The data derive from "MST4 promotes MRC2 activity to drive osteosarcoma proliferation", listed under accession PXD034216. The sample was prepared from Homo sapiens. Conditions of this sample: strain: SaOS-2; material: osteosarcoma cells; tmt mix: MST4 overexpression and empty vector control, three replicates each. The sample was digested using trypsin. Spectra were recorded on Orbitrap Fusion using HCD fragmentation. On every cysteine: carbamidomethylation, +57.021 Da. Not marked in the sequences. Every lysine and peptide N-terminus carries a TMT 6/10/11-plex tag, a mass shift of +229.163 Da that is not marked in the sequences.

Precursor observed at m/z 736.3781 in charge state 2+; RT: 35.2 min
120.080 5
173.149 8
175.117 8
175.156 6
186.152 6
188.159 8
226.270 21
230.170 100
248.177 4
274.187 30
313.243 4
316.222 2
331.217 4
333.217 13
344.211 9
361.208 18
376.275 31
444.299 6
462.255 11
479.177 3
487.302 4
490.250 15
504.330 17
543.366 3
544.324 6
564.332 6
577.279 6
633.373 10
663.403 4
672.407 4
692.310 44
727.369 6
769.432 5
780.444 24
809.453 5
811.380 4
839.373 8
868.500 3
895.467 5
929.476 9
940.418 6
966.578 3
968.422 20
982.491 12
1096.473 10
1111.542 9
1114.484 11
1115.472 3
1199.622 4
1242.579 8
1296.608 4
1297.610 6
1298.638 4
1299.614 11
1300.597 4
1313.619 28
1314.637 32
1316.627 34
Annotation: 120.08: immonium F; 230.17: tag ion; 333.22: a1; 361.21: b1; 376.28: y1; 462.26: a2; 479.18: internal ESDF; 487.30: y2-NH3; 490.25: b2; 504.33: y2; 577.28: b3; 633.37: y3; 692.31: b4; 727.37: precursor-H2O 2+; 780.44: y4; 811.38: a5; 839.37: b5; 895.47: y5; 940.42: a6; 968.42: b6; 982.49: y6; 1096.47: b7; 1111.54: y7
First choice: MESDFEQK (0.99)
PTMs: only the fixed ones; Molecular formula: C58[13C]8H104N12[15N]2O21S; Theoretical neutral mass: 1470.7430 Da; Error: -0.9 ppm; Bonds covered: 7 of 7; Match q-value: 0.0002; Protein's organism: Homo sapiens; Observed mass: 1470.742 Da; Stretches of unproven order: none